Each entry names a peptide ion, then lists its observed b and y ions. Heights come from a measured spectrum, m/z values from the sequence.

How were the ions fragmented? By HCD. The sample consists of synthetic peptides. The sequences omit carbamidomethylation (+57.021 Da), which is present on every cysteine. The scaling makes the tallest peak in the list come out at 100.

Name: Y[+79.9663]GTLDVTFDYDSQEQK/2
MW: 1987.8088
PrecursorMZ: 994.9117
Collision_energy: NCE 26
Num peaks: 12
402.106 31 b3
619.305 21 y5
630.217 15 b5
729.286 19 b6
734.332 18 y6
830.333 8 b7
897.395 24 y7
1012.422 32 y8
1159.490 50 y9
1260.538 100 y10
1359.606 29 y11
1474.633 34 y12

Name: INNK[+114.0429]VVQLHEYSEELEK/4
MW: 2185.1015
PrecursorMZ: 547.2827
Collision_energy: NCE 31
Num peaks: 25
147.113 17 y1
228.134 32 b2
276.155 11 y2
292.661 16 b4²⁺
342.177 6 b3
389.239 11 y3
518.282 10 y4
582.264 32 y9²⁺
584.315 23 b4
615.651 5 y14³⁺
638.806 21 y10²⁺
647.325 8 y5
653.665 8 y15³⁺
683.383 19 b5
691.680 13 y16³⁺
702.836 31 y11²⁺
734.357 13 y6
752.370 100 y12²⁺
770.399 4 b12²⁺
801.904 32 y13²⁺
897.420 16 y7
922.973 7 y14²⁺
1026.463 19 y8
1163.521 14 y9
1276.606 6 y10

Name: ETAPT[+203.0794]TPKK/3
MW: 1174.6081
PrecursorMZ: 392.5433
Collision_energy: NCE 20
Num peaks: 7
147.113 71 y1
231.098 100 b2
275.208 13 y2
302.135 43 b3
437.748 92 y6²⁺
473.266 20 y7²⁺
473.308 44 y4

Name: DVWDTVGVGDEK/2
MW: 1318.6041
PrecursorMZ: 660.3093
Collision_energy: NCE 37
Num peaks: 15
147.113 12 y1
215.103 15 b2
276.155 39 y2
391.182 12 y3
401.182 8 b3
448.204 55 y4
516.209 4 b4
547.272 19 y5
604.294 100 y6
617.257 5 b5
703.362 36 y7
773.346 1 b7
804.410 47 y8
919.437 47 y9
1105.516 17 y10

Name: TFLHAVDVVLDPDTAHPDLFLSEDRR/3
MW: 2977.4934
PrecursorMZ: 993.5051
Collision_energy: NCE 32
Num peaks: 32
175.119 11 y1
249.123 11 b2
331.220 15 y2
362.207 2 b3
499.266 14 b4
518.283 6 y8²⁺
570.303 22 b5
624.323 7 y10²⁺
669.372 7 b6
692.852 3 y11²⁺
728.371 2 y12²⁺
778.894 32 y13²⁺
784.399 8 b7
883.467 7 b8
884.934 100 y15²⁺
942.448 2 y16²⁺
982.536 8 b9
998.990 6 y17²⁺
1035.558 8 y8
1048.524 9 y18²⁺
1095.620 2 b10
1098.058 10 y19²⁺
1102.555 2 b20²⁺
1155.572 12 y20²⁺
1205.106 12 y21²⁺
1210.647 10 b11
1240.624 18 y22²⁺
1247.638 4 y10
1309.154 3 y23²⁺
1324.648 2 b24²⁺
1594.811 2 b15
1768.861 2 y15

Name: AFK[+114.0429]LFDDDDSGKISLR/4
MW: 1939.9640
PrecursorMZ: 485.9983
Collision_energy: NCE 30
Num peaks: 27
175.119 6 y1
219.113 10 b2
231.129 4 b3²⁺
288.203 2 y2
308.711 2 y5²⁺
337.221 3 y6²⁺
375.235 20 y3
380.737 19 y7²⁺
438.251 17 y8²⁺
456.553 3 y12³⁺
461.251 23 b3
488.319 21 y4
495.764 24 y9²⁺
553.278 44 y10²⁺
574.335 15 b4
574.960 13 y14³⁺
610.791 100 y11²⁺
616.414 4 y5
623.983 5 y15³⁺
673.436 12 y6
684.326 53 y12²⁺
740.868 18 y13²⁺
760.468 10 y7
875.495 5 y8
990.521 2 y9
1105.548 2 y10
1220.575 2 y11

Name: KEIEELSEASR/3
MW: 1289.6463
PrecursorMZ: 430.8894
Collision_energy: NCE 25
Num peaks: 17
175.119 6 y1
258.145 3 b2
262.151 12 y2
275.135 13 y5²⁺
315.161 2 b5²⁺
331.677 2 y6²⁺
333.188 56 y3
371.229 7 b3
415.219 5 b7²⁺
462.231 51 y4
500.271 12 b4
549.263 100 y5
629.314 75 b5
662.347 6 y6
742.398 24 b6
829.430 4 b7
958.473 2 b8

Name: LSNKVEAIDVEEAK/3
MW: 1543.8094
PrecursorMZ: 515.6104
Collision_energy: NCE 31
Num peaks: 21
147.113 9 y1
201.123 9 b2
218.150 15 y2
288.155 2 y5²⁺
336.190 2 b6²⁺
347.193 9 y3
371.708 4 b7²⁺
402.211 3 y7²⁺
443.261 4 b4
476.235 22 y4
575.304 30 y5
615.832 1 y11²⁺
671.372 9 b6
672.854 3 y12²⁺
690.330 100 y6
742.409 39 b7
803.415 17 y7
874.452 11 y8
970.520 3 b9
1003.494 5 y9
1102.563 3 y10

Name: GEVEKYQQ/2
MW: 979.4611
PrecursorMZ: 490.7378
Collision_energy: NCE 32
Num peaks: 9
147.076 49 y1
187.071 100 b2
275.135 14 y2
286.140 16 b3
438.198 14 y3
566.293 48 y4
695.336 76 y5
706.341 15 b6
794.404 54 y6

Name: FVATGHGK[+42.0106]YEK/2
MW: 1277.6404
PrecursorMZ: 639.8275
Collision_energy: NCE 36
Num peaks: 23
147.113 28 y1
247.144 100 b2
276.155 14 y2
318.181 17 b3
402.206 32 y6²⁺
419.229 2 b4
430.717 22 y7²⁺
439.219 21 y3
481.241 27 y8²⁺
516.759 33 y9²⁺
566.293 16 y10²⁺
609.324 22 y4
613.309 6 b6
666.346 85 y5
670.331 3 b7
803.405 35 y6
840.436 8 b8
860.426 52 y7
961.474 42 y8
1003.500 5 b9
1032.511 87 y9
1131.579 6 y10
1132.542 4 b10

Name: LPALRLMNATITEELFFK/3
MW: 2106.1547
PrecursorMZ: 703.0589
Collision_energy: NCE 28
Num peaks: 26
147.113 8 y1
211.144 12 b2
282.181 3 b3
294.181 10 y2
441.250 9 y3
455.271 6 b8²⁺
457.237 7 y7²⁺
490.789 14 b9²⁺
513.779 2 y8²⁺
541.313 18 b10²⁺
554.334 3 y4
597.855 2 b11²⁺
683.376 17 y5
795.491 3 b7
812.419 26 y6
856.956 3 y14²⁺
909.534 6 b8
913.467 100 y7
949.016 57 y16²⁺
980.571 10 b9
997.543 52 y17²⁺
1026.551 33 y8
1081.619 20 b10
1127.598 19 y9
1194.703 6 b11
1198.635 2 y10

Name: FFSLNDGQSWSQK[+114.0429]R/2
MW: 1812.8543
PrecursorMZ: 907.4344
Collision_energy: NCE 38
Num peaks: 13
175.119 68 y1
295.144 51 b2
382.176 30 b3
417.257 18 y2
545.315 32 y3
632.347 71 y4
818.427 33 y5
905.459 71 y6
1033.517 15 y7
1090.539 100 y8
1205.566 40 y9
1319.609 56 y10
1519.725 16 y12